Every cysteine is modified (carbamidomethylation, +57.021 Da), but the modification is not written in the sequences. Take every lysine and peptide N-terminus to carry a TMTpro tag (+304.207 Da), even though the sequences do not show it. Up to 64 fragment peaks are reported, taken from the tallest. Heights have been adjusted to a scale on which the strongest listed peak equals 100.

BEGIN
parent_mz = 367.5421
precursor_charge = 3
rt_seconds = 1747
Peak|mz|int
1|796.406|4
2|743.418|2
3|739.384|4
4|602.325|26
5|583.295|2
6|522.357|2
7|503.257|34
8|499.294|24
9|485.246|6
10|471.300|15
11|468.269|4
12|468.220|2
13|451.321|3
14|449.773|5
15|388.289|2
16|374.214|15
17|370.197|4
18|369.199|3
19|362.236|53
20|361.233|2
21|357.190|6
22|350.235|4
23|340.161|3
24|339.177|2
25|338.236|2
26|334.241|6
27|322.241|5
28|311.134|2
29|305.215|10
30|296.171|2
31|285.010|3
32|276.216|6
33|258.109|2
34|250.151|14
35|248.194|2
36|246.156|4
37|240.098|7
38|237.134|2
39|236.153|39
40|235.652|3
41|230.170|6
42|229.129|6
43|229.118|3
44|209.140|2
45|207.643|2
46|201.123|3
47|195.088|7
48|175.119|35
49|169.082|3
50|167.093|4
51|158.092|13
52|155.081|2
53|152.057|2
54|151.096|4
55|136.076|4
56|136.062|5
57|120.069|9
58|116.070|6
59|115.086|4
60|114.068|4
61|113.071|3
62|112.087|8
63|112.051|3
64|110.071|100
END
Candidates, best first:
1) GHVEQAR 0.99
Molecular formula: C40[13C]7H78N14[15N]2O14 | Theoretical neutral mass: 1099.6059 Da | Precursor mass error: -1.3 ppm | Protein: Tetratricopeptide repeat protein 8 (TTC8, Q8TAM2) | Position in protein: 471-477 | Protein's organism: Homo sapiens | Residues whose order the peaks leave open: none
Annotated peaks: 175.119 y1 +R, 246.156 y2 +A, 374.214 y3 +Q, 503.257 y4 +E, 602.325 y5 +V, 739.384 y6 +H, 370.197 y6 2+, 362.236 b1 +G, 499.294 b2 +H, 250.151 b2 2+, 158.092 y1-NH3, 229.129 y2-NH3, 357.190 y3-NH3, 485.246 y4-H2O, 334.241 a1, 471.300 a2, 201.123 VE-CO internal, 209.140 HV-CO internal, 229.118 VE internal, 237.134 HV internal, 240.098 EQ-H2O internal, 258.109 EQ internal, 110.071 immonium H, 112.087 immonium R-NH3, 305.215 intact tag

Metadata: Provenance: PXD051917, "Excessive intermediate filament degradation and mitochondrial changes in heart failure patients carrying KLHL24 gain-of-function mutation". The sample material stems from Homo sapiens. The sample was digested using trypsin. The measurements used Orbitrap Exploris 480 as the mass spectrometer and HCD for fragmentation.